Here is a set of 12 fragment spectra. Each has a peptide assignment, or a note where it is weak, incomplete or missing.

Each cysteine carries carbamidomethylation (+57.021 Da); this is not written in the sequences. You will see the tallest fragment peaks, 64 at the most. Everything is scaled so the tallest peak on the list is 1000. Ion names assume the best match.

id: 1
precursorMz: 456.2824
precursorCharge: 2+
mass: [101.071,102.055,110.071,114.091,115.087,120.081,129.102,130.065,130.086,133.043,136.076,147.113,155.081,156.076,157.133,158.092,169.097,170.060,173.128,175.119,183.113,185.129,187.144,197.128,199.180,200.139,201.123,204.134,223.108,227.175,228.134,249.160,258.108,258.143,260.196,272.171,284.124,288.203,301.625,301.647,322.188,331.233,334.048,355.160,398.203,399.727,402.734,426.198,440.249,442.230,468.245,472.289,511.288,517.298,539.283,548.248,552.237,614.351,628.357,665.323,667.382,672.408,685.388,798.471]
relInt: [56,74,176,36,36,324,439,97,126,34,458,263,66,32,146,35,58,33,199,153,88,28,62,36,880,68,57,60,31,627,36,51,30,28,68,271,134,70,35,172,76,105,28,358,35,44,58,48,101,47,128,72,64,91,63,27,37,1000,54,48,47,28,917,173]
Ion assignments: y6 (614.35), y7 (685.39), a2 (199.18), b2 (227.18), y1-H2O (129.10), internal APGE (355.16), y1 (147.11), y8 (798.47), internal LA-CO (157.13), internal PGE (284.12), internal PGEAL (468.25), y1-NH3 (130.09), y3 (331.23), y5 (517.30), imm E (102.06), y2 (260.20), internal PG (155.08), internal AP (169.10), y7-H2O (667.38), internal GEA (258.11), internal LA (185.13)
Interpretation: ILAPGEALK
Assignment confidence: very high, 98%
Molecular formula: C42H74N10O12 | Intensity explained: 62% | Precursor neutral mass: 910.550 Da

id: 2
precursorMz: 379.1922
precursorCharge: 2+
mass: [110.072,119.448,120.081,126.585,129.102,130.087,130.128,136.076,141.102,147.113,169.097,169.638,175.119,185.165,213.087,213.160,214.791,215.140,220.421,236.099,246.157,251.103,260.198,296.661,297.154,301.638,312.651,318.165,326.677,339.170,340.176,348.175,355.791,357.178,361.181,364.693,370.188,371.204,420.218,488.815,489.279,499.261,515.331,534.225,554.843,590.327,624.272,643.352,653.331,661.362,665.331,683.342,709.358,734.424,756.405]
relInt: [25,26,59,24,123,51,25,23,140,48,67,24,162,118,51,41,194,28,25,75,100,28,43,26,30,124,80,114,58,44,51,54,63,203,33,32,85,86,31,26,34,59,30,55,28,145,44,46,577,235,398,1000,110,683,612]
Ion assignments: no assignments
Interpretation: no peptide assigned
Precursor neutral mass: 756.370 Da

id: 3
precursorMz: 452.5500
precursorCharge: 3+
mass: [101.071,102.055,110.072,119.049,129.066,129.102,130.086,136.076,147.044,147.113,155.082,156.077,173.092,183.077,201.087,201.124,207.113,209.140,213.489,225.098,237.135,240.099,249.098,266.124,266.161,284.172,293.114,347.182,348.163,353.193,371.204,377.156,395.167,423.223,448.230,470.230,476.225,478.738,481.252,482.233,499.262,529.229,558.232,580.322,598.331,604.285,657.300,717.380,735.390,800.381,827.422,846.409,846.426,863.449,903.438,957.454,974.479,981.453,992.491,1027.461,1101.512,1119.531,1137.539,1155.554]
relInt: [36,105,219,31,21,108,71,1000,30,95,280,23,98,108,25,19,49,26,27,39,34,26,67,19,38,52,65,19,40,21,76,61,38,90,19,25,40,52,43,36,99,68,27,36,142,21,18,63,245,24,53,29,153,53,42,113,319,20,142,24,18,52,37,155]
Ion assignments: no assignments
Interpretation: no reliable match
Precursor neutral mass: 1354.628 Da

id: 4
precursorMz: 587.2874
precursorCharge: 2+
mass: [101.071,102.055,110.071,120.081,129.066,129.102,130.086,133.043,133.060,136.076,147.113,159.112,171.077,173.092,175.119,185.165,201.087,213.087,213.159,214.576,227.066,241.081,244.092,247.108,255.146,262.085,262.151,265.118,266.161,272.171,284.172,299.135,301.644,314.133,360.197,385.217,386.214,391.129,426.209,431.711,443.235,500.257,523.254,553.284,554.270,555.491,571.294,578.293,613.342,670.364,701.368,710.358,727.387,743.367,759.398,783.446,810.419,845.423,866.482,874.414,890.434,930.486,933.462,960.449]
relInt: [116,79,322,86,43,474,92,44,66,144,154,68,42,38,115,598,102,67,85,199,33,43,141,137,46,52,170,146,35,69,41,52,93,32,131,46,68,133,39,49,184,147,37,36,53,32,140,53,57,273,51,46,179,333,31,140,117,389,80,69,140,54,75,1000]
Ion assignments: y6 (670.36), y4 (443.24), b2 (244.09), y7 (783.45), y5 (571.29), b3 (391.13), imm Q (101.07), y1 (175.12), y8-CH4SO (866.48), y8 (930.49), y5-NH3 (554.27), y4-NH3 (426.21), b2-NH3 (227.07)
Interpretation: DQM[Oxidation]IVQPNGR
Assignment confidence: high, 95%
Molecular formula: C47H80N16O17S | Intensity explained: 18% | Precursor neutral mass: 1172.560 Da

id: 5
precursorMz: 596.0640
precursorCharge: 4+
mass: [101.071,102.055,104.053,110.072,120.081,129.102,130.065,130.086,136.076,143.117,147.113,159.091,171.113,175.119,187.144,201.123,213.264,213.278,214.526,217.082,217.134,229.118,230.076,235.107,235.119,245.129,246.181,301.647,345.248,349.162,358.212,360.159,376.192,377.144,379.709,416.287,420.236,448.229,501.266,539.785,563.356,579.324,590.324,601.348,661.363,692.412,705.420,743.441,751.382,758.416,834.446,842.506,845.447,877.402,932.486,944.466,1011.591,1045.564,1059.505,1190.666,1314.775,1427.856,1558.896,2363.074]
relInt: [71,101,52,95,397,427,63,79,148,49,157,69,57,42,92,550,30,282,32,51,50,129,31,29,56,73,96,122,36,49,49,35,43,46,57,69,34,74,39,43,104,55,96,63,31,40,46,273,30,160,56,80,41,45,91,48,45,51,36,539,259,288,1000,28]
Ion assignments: y1-H2O (129.10), imm F (120.08), y1 (147.11), imm Y (136.08), y5 (563.36), imm E (102.06), y2 (246.18), y1-NH3 (130.09), imm Q (101.07), y4 (416.29), b2 (171.11), a2 (143.12), y3 (345.25)
Interpretation: LGEYDIRKLEDTEQQFAVVK
Assignment confidence: high, 90%
Molecular formula: C106H169N27O35 | Intensity explained: 24% | Precursor neutral mass: 2380.227 Da

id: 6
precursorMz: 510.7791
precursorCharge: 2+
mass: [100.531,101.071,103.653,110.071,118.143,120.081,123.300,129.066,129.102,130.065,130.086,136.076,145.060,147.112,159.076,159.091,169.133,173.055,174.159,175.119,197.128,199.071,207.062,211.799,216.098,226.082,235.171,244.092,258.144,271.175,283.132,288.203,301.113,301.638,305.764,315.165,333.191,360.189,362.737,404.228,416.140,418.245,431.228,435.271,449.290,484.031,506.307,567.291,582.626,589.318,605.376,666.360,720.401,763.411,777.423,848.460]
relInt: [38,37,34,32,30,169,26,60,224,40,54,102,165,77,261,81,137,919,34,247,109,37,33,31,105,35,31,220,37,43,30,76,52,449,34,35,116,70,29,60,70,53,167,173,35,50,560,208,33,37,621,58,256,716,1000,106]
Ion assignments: y6 (763.41), b2 (159.08), y1-H2O (129.10), y4 (567.29), internal PVYA (431.23), y2 (333.19), imm Y (136.08), imm W (159.09), y1 (147.11), internal PVY (360.19), y3 (404.23), y5 (666.36), y1-NH3 (130.09), b3 (258.14)
Interpretation: TGVPVYAWK
Assignment confidence: very high, 98%
Molecular formula: C50H73N11O12 | Intensity explained: 26% | Precursor neutral mass: 1019.544 Da

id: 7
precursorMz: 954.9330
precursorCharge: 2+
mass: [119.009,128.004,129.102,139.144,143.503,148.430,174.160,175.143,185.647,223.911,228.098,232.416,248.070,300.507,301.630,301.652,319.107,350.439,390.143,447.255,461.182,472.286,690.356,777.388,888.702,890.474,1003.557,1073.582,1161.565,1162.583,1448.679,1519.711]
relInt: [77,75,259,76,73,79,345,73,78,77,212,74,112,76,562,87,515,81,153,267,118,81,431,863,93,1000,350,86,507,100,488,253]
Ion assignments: no assignments
Interpretation: no peptide assigned
Precursor neutral mass: 1907.851 Da

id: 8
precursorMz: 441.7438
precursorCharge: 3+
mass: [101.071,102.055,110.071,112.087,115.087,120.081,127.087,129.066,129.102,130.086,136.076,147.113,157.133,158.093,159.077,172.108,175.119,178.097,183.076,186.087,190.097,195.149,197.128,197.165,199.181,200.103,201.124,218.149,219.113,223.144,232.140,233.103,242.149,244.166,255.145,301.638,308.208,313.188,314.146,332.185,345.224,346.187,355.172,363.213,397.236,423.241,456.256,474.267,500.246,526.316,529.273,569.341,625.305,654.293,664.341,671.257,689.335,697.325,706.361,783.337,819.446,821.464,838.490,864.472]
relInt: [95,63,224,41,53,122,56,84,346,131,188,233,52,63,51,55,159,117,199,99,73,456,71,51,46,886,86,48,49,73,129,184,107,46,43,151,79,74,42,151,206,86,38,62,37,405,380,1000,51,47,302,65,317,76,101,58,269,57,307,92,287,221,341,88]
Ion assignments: no assignments
Interpretation: not identified
Precursor neutral mass: 1322.210 Da

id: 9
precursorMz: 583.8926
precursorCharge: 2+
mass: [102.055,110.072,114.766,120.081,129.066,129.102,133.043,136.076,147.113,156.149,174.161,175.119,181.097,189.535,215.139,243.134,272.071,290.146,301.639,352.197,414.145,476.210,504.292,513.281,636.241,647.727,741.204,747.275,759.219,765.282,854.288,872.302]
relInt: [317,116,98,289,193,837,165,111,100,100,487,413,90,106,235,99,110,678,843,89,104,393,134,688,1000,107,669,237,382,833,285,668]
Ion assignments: no assignments
Interpretation: unknown
Precursor neutral mass: 1165.771 Da

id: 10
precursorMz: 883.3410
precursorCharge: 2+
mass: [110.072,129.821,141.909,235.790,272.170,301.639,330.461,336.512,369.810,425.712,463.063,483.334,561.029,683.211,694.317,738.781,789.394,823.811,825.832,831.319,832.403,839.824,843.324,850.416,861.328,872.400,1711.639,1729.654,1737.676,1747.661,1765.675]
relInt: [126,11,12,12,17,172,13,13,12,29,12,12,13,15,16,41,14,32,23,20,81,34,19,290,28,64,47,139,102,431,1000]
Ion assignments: no assignments
Interpretation: unassigned
Precursor neutral mass: 1764.667 Da

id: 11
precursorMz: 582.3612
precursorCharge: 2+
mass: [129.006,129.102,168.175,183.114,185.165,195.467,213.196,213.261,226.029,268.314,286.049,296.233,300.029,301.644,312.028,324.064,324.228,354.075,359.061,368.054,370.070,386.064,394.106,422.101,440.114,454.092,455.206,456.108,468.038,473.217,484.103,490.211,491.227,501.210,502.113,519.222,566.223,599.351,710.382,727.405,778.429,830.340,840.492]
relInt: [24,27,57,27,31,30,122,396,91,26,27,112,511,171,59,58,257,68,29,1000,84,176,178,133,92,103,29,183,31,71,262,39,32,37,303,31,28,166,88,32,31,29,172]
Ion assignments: no assignments
Interpretation: not identified
Precursor neutral mass: 1162.708 Da

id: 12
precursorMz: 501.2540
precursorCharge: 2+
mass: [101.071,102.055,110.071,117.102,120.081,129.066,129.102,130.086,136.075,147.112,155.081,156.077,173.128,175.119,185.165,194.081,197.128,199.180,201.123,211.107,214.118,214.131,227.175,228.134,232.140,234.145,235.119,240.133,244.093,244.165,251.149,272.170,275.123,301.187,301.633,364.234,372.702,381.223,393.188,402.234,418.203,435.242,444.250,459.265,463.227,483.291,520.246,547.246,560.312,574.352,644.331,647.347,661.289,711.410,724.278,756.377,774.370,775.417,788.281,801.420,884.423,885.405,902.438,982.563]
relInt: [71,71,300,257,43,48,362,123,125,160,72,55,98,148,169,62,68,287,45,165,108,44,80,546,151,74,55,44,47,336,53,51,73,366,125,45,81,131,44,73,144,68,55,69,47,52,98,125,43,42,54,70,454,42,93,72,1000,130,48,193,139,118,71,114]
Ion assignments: y7 (774.37), b2 (228.13), y6 (661.29), b2-NH3 (211.11), y2 (232.14), y1 (175.12), y4 (418.20), y8-H2O (884.42), y5 (547.25), y8-NH3 (885.41), imm Q (101.07), y8 (902.44), imm E (102.06), internal GEG (244.09), y2-H2O (214.13)
Interpretation: VQINEGEGR
Assignment confidence: very high, 99%
Molecular formula: C40H68N14O16 | Intensity explained: 38% | Precursor neutral mass: 1000.493 Da

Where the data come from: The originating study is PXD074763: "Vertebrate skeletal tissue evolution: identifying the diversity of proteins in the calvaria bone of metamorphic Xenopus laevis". The sample originates from Xenopus laevis. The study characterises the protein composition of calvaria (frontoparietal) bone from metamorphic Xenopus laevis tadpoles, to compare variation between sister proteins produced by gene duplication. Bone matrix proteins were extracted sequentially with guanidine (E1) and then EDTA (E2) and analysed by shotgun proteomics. Proteins were cut into peptides with trypsin. Instrument for these spectra: Q Exactive HF-X. Multiply charged fragments may be listed at their singly charged m/z, since the data were charge-deconvoluted.